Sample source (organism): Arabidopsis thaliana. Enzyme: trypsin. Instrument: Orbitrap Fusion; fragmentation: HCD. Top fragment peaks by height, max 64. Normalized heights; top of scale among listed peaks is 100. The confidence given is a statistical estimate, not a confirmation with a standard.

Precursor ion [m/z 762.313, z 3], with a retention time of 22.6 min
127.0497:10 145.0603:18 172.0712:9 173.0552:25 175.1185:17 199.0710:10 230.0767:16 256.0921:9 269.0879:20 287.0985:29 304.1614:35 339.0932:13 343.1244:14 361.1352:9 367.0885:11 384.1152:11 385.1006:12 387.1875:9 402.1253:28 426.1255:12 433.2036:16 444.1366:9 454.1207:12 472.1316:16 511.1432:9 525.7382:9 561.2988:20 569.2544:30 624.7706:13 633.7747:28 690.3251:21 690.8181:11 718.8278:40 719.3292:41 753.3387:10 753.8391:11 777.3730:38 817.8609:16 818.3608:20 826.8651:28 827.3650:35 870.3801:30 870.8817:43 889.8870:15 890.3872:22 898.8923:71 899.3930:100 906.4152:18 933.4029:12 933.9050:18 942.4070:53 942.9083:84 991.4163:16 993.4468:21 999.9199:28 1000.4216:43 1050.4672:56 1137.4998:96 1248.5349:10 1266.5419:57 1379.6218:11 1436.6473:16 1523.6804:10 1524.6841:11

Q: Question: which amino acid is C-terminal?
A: Arginine, written R.

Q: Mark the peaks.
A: a2 = 145.06 | internal-GN = 172.07 | b2 = 173.06 | y1 = 175.12 | internal-ND = 230.08 | b3-18 = 269.09 | b3 = 287.10 | y2 = 304.16 | internal-SGSE = 361.14 | b4-18 = 384.12 | b4-17 = 385.10 | internal-EKE = 387.19 | b4 = 402.13 | y3 = 433.20 | b5-17 = 472.13 | y9^2 = 525.74 | y4 = 561.30 | y10^2 = 569.25 | y11-18^2 = 624.77 | y11^2 = 633.77 | y13^2 = 718.83 | y13^2 iso1 = 719.33 | y14-18^2 = 753.34 | y14-18^2 iso1 = 753.84 | y6 = 777.37 | y15-18^2 = 817.86 | y15-18^2 iso1 = 818.36 | y15^2 = 826.87 | y15^2 iso1 = 827.37 | y16^2 = 870.38 | y16^2 iso1 = 870.88 | y17-18^2 = 889.89 | y17-18^2 iso1 = 890.39 | y17^2 = 898.89 | y17^2 iso1 = 899.39 | y7 = 906.42 | y18-18^2 = 933.40 | y18-18^2 iso1 = 933.91 | y18^2 = 942.41 | y18^2 iso1 = 942.91 | y19-17^2 = 991.42 | y8 = 993.45 | y19^2 = 999.92 | y19^2 iso1 = 1000.42 | y9 = 1050.47 | y10 = 1137.50 | y11-18 = 1248.53 | y11 = 1266.54 | y12 = 1379.62 | y13 = 1436.65 | y14 = 1523.68 | y14 iso1 = 1524.68

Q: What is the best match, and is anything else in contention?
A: DGNDSGSESGLESGSESEKEER (99%)

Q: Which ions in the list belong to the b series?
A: b2, b3 and b4.

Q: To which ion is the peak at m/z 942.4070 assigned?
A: m/z 942.4070, ion y18^2, the last 18 residues (SGSESGLESGSESEKEER), charge 2+.